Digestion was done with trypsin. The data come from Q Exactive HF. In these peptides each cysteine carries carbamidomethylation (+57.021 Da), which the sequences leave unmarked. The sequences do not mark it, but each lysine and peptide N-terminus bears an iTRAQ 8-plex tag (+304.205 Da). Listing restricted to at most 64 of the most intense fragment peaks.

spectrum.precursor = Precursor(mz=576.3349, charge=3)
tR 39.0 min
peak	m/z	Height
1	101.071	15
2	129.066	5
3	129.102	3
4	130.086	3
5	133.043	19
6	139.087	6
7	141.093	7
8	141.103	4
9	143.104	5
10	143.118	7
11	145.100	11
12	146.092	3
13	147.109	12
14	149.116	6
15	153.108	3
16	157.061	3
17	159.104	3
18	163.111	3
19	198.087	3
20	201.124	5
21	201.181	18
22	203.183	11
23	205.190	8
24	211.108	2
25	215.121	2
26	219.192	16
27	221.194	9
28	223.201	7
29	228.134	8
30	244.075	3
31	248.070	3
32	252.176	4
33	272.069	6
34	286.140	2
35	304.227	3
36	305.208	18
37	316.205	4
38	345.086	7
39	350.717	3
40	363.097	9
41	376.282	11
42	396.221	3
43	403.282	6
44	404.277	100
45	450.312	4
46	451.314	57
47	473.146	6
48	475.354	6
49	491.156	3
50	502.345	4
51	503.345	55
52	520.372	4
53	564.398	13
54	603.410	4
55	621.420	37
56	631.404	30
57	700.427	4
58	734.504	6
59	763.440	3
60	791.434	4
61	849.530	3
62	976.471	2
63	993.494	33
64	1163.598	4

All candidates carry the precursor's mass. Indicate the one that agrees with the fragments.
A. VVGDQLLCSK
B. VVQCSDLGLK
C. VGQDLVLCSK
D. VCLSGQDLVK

The peptide is VVQCSDLGLK (B). Count of matched b and y ions: 3 for A, 11 for B, 2 for C and 2 for D.

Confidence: 0.99
Annotated peaks: 101.071 [immonium Q], 133.043 [immonium C(cam)], 228.134 [int. VQ], 248.070 [int. CS], 286.140 [int. DLG], 305.208 [cleaved tag], 345.086 [int. CSD-H2O], 363.097 [int. CSD], 376.282 [a1], 404.277 [b1], 451.314 [y1], 475.354 [a2], 491.156 [int. QCSD], 503.345 [b2], 564.398 [y2], 603.410 [a3], 621.420 [y3], 631.404 [b3], 734.504 [y4], 763.440 [a4], 791.434 [b4], 849.530 [y5], 976.471 [b6-NH3], 993.494 [b6], 1163.598 [b8]